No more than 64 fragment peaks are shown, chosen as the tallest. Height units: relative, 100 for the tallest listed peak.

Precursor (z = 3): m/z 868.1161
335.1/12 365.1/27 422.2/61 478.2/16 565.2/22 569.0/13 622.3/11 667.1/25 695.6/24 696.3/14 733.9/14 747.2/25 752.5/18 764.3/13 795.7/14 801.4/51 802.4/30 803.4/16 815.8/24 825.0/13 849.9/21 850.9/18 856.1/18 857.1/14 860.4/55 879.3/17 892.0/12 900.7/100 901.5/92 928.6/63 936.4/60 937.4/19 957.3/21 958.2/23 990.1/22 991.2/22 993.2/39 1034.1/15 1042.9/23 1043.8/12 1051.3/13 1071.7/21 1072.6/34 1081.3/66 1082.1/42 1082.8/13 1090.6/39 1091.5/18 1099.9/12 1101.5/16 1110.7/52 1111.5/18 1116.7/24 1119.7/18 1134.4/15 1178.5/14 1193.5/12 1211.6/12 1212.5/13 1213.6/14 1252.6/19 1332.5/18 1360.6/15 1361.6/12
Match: DILMTQTPLSLPVSLGDQASISC(cam)R, fairly high
Precursor mass error: +4.7 ppm
Matched intensity: 25%
Neutral mass: 2601.326 Da
Order not shown by the fragments: D1-T7, P8-L9, S10-L11, P12-V13, S14-L15, D17-A19, S20-I21, C23-R24
Annotated peaks:
  335.1 y2
  422.2 y3
  622.3 y5
  936.4 y8
  993.2 y9
  1193.5 y11
  695.6 y13(2+)
  795.7 y15(2+)
  900.7 y17(2+)
  1213.6 b11
  991.2 b19(2+)
  825.0 b16-18(2+)
  937.4 y8+i

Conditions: Peptides were generated by digestion with trypsin. Spectra from Orbitrap Fusion, fragmentation method CID. The fragment scans are low resolution (about ±0.5 m/z).